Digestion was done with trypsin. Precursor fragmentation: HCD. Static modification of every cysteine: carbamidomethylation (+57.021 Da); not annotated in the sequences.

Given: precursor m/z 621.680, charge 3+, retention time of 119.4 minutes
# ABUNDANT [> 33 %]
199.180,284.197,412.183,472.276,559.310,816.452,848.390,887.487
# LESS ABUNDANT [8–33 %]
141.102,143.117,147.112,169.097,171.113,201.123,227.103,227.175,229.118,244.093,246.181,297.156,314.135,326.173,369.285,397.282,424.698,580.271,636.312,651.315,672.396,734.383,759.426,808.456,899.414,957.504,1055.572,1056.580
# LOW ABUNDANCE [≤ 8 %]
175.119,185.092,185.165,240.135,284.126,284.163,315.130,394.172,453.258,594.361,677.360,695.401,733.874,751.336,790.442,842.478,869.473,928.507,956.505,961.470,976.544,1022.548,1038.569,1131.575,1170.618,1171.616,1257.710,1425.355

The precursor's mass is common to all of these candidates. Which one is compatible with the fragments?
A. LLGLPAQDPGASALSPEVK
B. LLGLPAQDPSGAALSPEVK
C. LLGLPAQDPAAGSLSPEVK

Chosen: C (LLGLPAQDPAAGSLSPEVK). Matching b and y ions: 12 for A, 12 for B and 16 for C.

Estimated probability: 0.99
Annotation:
  147.112 y1
  246.181 y2
  472.276 y4
  559.310 y5
  672.396 y6
  759.426 y7
  816.452 y8
  887.487 y9
  1055.572 y11
  1170.618 y12
  733.874 y15²⁺
  227.175 b2
  284.197 b3
  397.282 b4
  808.456 b8
  976.544 b10
  869.473 y9-H2O
  790.442 b8-H2O
  199.180 a2
  369.285 a4
  141.102 internal PA-CO
  143.117 internal LG-CO
  169.097 internal PA
  171.113 internal LG
  185.092 internal SP
  201.123 internal SL
  227.103 internal PE
  229.118 internal EV
  240.135 internal PAA
  244.093 internal QD
  284.126 internal DPA
  297.156 internal PAQ
  314.135 internal SPE
  315.130 internal AQD
  326.173 internal PEV
  412.183 internal PAQD
  580.271 internal PAQDPA
  1056.580 y11+i
  1171.616 y12+i